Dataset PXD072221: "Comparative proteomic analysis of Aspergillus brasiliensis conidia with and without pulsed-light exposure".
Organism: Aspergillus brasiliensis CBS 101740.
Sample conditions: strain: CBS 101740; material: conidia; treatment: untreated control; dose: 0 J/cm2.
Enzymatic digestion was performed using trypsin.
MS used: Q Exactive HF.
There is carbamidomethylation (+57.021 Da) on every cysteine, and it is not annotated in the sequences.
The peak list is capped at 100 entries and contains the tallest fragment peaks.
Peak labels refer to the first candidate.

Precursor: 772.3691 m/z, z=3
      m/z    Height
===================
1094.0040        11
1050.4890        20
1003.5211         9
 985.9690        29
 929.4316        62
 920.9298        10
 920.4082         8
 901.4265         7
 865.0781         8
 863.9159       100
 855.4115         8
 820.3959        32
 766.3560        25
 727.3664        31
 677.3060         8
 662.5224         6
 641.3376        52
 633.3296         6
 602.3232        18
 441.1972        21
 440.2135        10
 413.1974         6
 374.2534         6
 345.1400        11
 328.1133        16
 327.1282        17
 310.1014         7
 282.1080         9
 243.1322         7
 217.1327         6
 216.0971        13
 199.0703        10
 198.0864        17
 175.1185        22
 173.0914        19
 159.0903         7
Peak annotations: W immonium (159.0903) | y1 (175.1185) | b2-H2O (198.0864) | b2-NH3 (199.0703) | b2 (216.0971) | internal EL (243.1322) | b3-H2O (327.1282) | b3-NH3 (328.1133) | b3 (345.1400) | b4-H2O (440.2135) | b4-NH3 (441.1972) | y5 (602.3232) | y10²⁺ (641.3376) | y12²⁺ (727.3664) | parent-H2O³⁺ (766.3560) | y13²⁺ (820.3959) | y14-NH3²⁺ (855.4115) | y14²⁺ (863.9159) | y15-NH3²⁺ (920.9298) | y15²⁺ (929.4316) | y16²⁺ (985.9690) | y8-NH3 (1003.5211) | y17²⁺ (1050.4890) | y18²⁺ (1094.0040)
Suggested sequence: QSELMSWGDNFYRVPQTTR (0.99)
PTMs: none | Formula: C101H151N29O32S | Calculated monoisotopic mass: 2314.0801 Da | Precursor mass error: +2.3 ppm | Bond coverage: 10 of 18 | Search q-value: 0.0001 | Source protein: Cholesterol oxidase (ASPBRDRAFT_204420, A0A1L9URA2) | Measured neutral mass: 2314.085 Da | Order taken from the database: G8-D9, N10-V14, P15-T18